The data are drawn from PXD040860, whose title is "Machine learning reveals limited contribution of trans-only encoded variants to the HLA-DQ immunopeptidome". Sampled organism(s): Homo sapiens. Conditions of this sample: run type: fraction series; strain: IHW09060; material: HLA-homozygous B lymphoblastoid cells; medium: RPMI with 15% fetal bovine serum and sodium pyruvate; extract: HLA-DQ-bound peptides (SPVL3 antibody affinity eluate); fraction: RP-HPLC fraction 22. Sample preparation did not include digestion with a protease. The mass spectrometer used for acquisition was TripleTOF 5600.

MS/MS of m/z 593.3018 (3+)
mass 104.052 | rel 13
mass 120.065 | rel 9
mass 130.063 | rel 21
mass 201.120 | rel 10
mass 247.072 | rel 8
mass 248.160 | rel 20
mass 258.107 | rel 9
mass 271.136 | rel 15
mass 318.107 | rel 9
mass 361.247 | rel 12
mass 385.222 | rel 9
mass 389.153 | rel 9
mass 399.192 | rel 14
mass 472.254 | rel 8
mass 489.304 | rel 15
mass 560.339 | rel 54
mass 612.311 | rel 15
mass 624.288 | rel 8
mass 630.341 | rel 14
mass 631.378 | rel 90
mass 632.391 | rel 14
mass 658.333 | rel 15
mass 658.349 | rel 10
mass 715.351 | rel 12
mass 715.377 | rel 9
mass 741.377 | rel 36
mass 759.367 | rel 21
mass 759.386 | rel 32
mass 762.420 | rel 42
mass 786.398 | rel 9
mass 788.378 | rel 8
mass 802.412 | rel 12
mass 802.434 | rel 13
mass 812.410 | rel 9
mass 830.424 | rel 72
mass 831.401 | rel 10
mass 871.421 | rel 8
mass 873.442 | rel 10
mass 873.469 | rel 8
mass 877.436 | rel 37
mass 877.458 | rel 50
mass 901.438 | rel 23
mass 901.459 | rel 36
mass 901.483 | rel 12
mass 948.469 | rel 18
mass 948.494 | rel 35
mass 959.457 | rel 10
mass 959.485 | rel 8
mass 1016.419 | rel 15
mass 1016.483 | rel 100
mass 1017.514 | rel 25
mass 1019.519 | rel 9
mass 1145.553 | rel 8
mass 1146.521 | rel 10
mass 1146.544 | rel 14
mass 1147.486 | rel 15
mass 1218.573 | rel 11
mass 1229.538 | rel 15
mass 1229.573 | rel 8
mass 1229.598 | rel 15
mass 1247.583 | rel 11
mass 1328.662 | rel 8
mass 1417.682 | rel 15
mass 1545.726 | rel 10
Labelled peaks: imm. M at 104.052, a2 at 201.120, internal-DM at 247.072, y2 at 248.160, internal-AAD at 258.107, internal-AAQ at 271.136, y3 at 361.247, b3 at 385.222, internal-AADM at 389.153, b4 at 472.254, y4 at 489.304, y5 at 560.339, a5 at 630.341, y6 at 631.378, y6 iso1 at 632.391, b5 at 658.333, b6-H2O at 741.377, b6 at 759.386, y7 at 762.420, a7 at 802.434, b7-H2O at 812.410, b7 at 830.424, a8 at 873.469, y8 at 877.436, b8 at 901.459, y9 at 948.494, b9 at 1016.483, y10 at 1019.519, b11 at 1218.573, b13 at 1417.682
Ranking:
* DLRSWTAADMAAQITK (0.99)
Mods: none; Share of listed intensity explained: 63%; Bonds covered: 12 of 15; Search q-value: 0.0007; Residues whose order the peaks leave open: D1-R3, T15-K16